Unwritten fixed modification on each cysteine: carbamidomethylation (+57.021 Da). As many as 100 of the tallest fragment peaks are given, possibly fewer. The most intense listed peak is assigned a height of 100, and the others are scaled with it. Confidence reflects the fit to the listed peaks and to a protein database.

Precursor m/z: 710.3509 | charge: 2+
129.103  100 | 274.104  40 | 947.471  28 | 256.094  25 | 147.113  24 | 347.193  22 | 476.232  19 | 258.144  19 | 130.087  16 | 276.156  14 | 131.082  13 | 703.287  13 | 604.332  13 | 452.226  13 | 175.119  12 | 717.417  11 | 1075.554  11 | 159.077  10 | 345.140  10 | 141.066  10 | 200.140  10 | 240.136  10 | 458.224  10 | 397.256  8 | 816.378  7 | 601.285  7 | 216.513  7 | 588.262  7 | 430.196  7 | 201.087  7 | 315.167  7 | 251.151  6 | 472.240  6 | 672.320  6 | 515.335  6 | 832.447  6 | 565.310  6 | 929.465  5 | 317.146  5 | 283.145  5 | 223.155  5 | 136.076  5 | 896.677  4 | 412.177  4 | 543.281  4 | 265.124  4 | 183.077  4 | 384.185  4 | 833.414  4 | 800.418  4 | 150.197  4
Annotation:
ion	m/z
y1	147.113
y2	276.156
y3	347.193
y4	476.232
y5	604.332
y6	717.417
y7	832.447
y8	947.471
y9	1075.554
b2	159.077
b3	274.104
b4	345.140
b6	588.262
b7	703.287
b8	816.378
y1-18	129.103
y1-17	130.087
y2-18	258.144
y4-18	458.224
y8-18	929.465
b2-18	141.066
b3-18	256.094
a2	131.082
a4	317.146
internal-EA-18	183.077
internal-AK	200.140
internal-EA	201.087
internal-DAK	315.167
internal-DAKD	430.196
internal-KDDI	472.240
Likeliest peptide: ASDAKDDIKEAEK - 0.99
Modifications: none; Precursor error: -1.2 ppm; Intensity explained: 79%; Bond coverage: 11 of 12; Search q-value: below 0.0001; From protein: HN-S family DNA-binding protein (PMIP26, B1VJ65); Position in protein: 149-161

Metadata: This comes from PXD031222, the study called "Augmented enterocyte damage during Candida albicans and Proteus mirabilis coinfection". Organisms in this study: Candida albicans and Proteus mirabilis HI4320. Experimental condition: strain: HI4320; medium: KBM cell culture medium; treatment: none (unconditioned medium); time: 5 h. The proteins were cleaved with trypsin. Mass spectrometer used: Q Exactive HF.